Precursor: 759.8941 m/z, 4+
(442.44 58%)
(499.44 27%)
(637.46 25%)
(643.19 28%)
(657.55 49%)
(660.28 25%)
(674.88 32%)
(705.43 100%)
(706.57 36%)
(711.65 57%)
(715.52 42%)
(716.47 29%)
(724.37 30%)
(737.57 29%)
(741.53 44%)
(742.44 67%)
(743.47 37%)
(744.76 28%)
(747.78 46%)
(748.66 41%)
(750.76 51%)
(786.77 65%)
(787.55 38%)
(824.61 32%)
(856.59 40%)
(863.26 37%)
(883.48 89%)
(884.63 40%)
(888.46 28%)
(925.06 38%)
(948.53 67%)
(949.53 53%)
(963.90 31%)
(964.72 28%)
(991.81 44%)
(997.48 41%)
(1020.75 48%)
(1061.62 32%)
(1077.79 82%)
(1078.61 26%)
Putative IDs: {"ALEPHEPLPELSPMIANSLNPPQEVSAR": "90%"}
Mods: none; Calculated monoisotopic mass: 3035.5386 Da; Mass error: +2.9 ppm; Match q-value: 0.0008; Protein's organism: Magallana gigas; Measured neutral mass: 3035.547 Da; Residues whose order the peaks leave open: A1-S12, P13-S18, P21-R28
Labelled peaks: y9++ at 499.44, b12++ at 657.55, y8+ at 883.48, y8+ isotope at 884.63, b18++ at 963.90, y9+ at 997.48, b19++ at 1020.75, b20++ at 1077.79

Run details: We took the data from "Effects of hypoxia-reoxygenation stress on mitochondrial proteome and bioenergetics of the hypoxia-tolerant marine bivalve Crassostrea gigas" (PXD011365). Sample organism: Magallana gigas. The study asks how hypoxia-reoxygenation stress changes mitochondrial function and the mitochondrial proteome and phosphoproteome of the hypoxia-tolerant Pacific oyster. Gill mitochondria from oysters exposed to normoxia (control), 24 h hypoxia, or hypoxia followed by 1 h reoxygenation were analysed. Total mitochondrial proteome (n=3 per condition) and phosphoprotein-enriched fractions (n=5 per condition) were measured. The sample: material: gill mitochondria; extract: phosphoprotein-enriched mitochondrial proteins. Digestion: trypsin. Expect fragment mass errors of up to 0.5 m/z.